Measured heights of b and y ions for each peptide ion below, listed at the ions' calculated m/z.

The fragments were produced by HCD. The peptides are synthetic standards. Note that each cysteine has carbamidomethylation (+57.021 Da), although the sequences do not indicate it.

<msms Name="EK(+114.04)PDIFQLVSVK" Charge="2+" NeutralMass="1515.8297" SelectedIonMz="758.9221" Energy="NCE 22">
<mass_to_charge>147.113 333.213 372.188 432.282 545.366 573.332 673.424 694.401 697.352 820.493 933.577 1145.656 1184.631</mass_to_charge>
<rel>0.02 0.06 0.38 0.02 0.02 0.03 0.03 0.04 0.02 0.07 0.02 1.00 0.02</rel>
<ann>"y1" "y3" "b2" "y4" "y5" "y10 2+" "y6" "y11 2+" "b5" "y7" "y8" "y10" "b9"</ann>
</msms>

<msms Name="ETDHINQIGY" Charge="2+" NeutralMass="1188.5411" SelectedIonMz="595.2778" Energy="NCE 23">
<mass_to_charge>182.081 239.103 352.187 419.688 476.230 480.245 483.183 504.741 710.310 838.369 844.431 951.453 1008.474</mass_to_charge>
<rel>0.57 1.00 0.16 0.28 0.18 0.04 0.02 0.20 0.10 0.79 0.02 0.92 0.47</rel>
<ann>"y1" "y2" "y3" "b7 2+" "b8 2+" "y4" "b4" "b9 2+" "b6" "b7" "y7" "b8" "b9"</ann>
</msms>

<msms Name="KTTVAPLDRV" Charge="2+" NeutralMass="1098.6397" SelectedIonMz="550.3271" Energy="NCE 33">
<mass_to_charge>118.086 230.150 274.187 300.179 331.198 335.698 389.214 430.266 491.788 501.303 502.298 599.351 670.388 769.457 826.467 870.504 971.552 982.568</mass_to_charge>
<rel>0.03 0.23 0.35 0.05 0.06 0.03 0.03 0.08 0.06 0.22 0.05 1.00 0.86 0.38 0.05 0.88 0.71 0.03</rel>
<ann>"y1" "b2" "y2" "y5 2+" "b3" "y6 2+" "y3" "b4" "b9 2+" "b5" "y4" "y5" "y6" "y7" "b8" "y8" "y9" "b9"</ann>
</msms>

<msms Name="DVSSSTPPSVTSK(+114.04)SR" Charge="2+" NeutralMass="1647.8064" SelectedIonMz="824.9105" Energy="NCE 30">
<mass_to_charge>215.103 262.151 302.135 389.167 488.265 536.791 577.246 587.315 591.321 692.369 791.437 878.469 975.522 1072.575 1173.622 1260.654 1347.686 1434.718</mass_to_charge>
<rel>0.10 0.02 0.05 0.03 0.07 0.89 0.02 0.03 0.03 0.08 0.02 0.03 0.20 1.00 0.11 0.05 0.02 0.03</rel>
<ann>"b2" "y2" "b3" "b4" "y8 2+" "y9 2+" "b6" "y10 2+" "y4" "y5" "y6" "y7" "y8" "y9" "y10" "y11" "y12" "y13"</ann>
</msms>

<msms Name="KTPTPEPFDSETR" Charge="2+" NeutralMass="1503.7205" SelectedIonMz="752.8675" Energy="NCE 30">
<mass_to_charge>175.119 230.150 276.167 327.203 426.198 428.250 490.720 492.241 539.246 589.770 607.268 638.296 654.346 688.820 754.337 851.389 980.432 1013.494 1077.485 1178.532 1229.568 1275.585 1376.633</mass_to_charge>
<rel>0.06 0.23 0.27 0.02 0.27 0.08 0.02 0.30 1.00 0.21 0.06 0.75 0.04 0.33 0.03 0.83 0.06 0.06 0.96 0.11 0.03 0.51 0.05</rel>
<ann>"y1" "b2" "y2" "b3" "y7 2+" "b4" "y8 2+" "y4" "y9 2+" "y10 2+" "y5" "y11 2+" "b6" "y12 2+" "y6" "y7" "y8" "b9" "y9" "y10" "b11" "y11" "y12"</ann>
</msms>

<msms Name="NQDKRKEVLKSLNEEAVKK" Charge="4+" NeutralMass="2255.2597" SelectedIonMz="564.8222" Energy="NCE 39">
<mass_to_charge>147.113 243.109 275.208 358.136 374.276 385.717 409.224 445.313 450.238 496.287 499.773 518.630 556.315 561.644 573.330 574.356 604.659 620.362 628.338 629.872 633.718 642.332 663.878 672.060 703.398 714.746 720.420 770.427 777.442 817.441 899.469 906.484 930.525 942.003 998.538 1017.557 1111.622</mass_to_charge>
<rel>1.00 0.18 0.67 0.10 0.15 0.02 0.05 0.32 0.05 0.03 0.03 0.03 0.33 0.04 0.09 0.21 0.06 0.14 0.08 0.05 0.10 0.03 0.13 0.10 0.33 0.04 0.15 0.04 0.07 0.24 0.06 0.06 0.06 0.15 0.06 0.18 0.08</rel>
<ann>"y1" "b2" "y2" "b3" "y3" "b6 2+" "y7 2+" "y4" "b7 2+" "y13 3+" "b8 2+" "b13 3+" "b9 2+" "b14 3+" "y10 2+" "y5" "b15 3+" "b10 2+" "b16 3+" "y11 2+" "y16 3+" "b5" "b11 2+" "y17 3+" "y6" "y18 3+" "b12 2+" "b6" "b13 2+" "y7" "b7" "b15 2+" "y8" "b16 2+" "b8" "y9" "b9"</ann>
</msms>

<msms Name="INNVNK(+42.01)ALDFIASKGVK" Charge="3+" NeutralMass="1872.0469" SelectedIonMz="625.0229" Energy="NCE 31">
<mass_to_charge>147.113 228.134 303.203 342.177 351.729 363.201 398.719 425.263 431.298 441.246 455.261 482.777 518.330 574.837 589.367 659.890 702.451 716.912 725.394 766.446 796.431 814.444 823.467 849.519 880.489 964.546 1024.542 1077.630 1148.667 1318.773 1432.816</mass_to_charge>
<rel>0.18 0.54 0.20 0.29 0.05 0.22 0.05 0.20 0.07 0.12 0.05 0.13 0.27 0.19 0.85 0.29 0.44 1.00 0.07 0.53 0.06 0.04 0.88 0.59 0.84 0.85 0.15 0.62 0.72 0.18 0.24</rel>
<ann>"y1" "b2" "y3" "b3" "y7 2+" "b6 2+" "b7 2+" "y8 2+" "y4" "b4" "b8 2+" "y9 2+" "y5" "y11 2+" "y6" "y12 2+" "y7" "y13 2+" "b6" "y14 2+" "b7" "b15 2+" "y15 2+" "y8" "y16 2+" "y9" "b9" "y10" "y11" "y12" "y13"</ann>
</msms>

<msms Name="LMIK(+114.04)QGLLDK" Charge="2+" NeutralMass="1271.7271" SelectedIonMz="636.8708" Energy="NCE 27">
<mass_to_charge>147.113 245.132 262.140 358.216 375.224 458.267 514.809 545.329 580.329 600.354 673.388 728.412 915.526 1011.602 1028.610 1159.650</mass_to_charge>
<rel>0.47 0.71 0.20 0.11 0.17 0.11 1.00 0.32 0.52 0.20 0.52 0.13 0.90 0.11 0.99 0.12</rel>
<ann>"y1" "b2" "y2" "b3" "y3" "y7 2+" "y8 2+" "y5" "y9 2+" "b4" "y6" "b5" "y7" "b8" "y8" "y9"</ann>
</msms>

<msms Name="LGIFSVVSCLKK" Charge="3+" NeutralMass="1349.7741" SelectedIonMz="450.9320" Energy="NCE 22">
<mass_to_charge>147.113 171.113 284.197 318.181 367.715 417.249 460.765 534.299 548.323 590.842 617.366 619.352 635.354 734.423 833.491 920.523 1067.592</mass_to_charge>
<rel>0.02 0.09 0.03 0.03 0.03 0.02 0.11 0.43 0.02 0.29 0.02 1.00 0.09 0.08 0.02 0.04 0.01</rel>
<ann>"y1" "b2" "b3" "y5 2+" "y6 2+" "y7 2+" "y8 2+" "y9 2+" "y4" "y10 2+" "b6" "y11 2+" "y5" "y6" "y7" "y8" "y9"</ann>
</msms>

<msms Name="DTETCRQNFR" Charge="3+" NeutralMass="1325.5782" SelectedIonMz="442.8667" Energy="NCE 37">
<mass_to_charge>175.119 217.082 322.187 360.699 436.230 440.714 491.238 555.759 564.289 606.283</mass_to_charge>
<rel>0.46 0.14 0.18 0.14 0.21 0.36 1.00 0.95 0.31 0.11</rel>
<ann>"y1" "b2" "y2" "y5 2+" "y3" "y6 2+" "y7 2+" "y8 2+" "y4" "y9 2+"</ann>
</msms>